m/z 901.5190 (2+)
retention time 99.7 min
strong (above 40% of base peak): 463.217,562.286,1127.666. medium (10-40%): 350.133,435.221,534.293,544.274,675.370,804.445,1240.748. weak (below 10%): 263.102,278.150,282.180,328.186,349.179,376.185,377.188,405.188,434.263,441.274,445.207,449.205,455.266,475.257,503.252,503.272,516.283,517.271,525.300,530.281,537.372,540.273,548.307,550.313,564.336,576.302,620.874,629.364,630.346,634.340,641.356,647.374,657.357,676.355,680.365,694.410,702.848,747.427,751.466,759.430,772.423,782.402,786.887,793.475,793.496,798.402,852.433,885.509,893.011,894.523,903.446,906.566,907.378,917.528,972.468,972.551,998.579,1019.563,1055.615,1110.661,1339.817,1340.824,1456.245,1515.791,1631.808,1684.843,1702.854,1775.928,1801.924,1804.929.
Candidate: SFDIVLPLLGLAEVTSK [99%]
Chemical formula: C84H140N18O25
Bond coverage: 10 of 16
Peaks accounted for: 263.10 = int FD | 328.19 = int DIV | 350.13 = b3 | 376.19 = int FDI | 434.26 = y4 | 435.22 = a4 | 445.21 = b4-H2O | 463.22 = b4 | 475.26 = int FDIV | 534.29 = a5 | 544.27 = b5-H2O | 562.29 = b5 | 564.34 = y11(2+) | 620.87 = y12(2+) | 634.34 = y6 | 647.37 = a6 | 657.36 = b6-H2O | 675.37 = b6 | 747.43 = y7 | 772.42 = b7 | 804.45 = y8 | 885.51 = b8 | 893.01 = p-NH3(2+) | 917.53 = y9 | 1055.62 = b10 | 1127.67 = y11 | 1240.75 = y12 | 1339.82 = y13 | 1340.82 = y13 M+1

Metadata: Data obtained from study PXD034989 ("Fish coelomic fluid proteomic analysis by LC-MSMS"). Digestion of the proteins employed trypsin. Run on timsTOF Pro.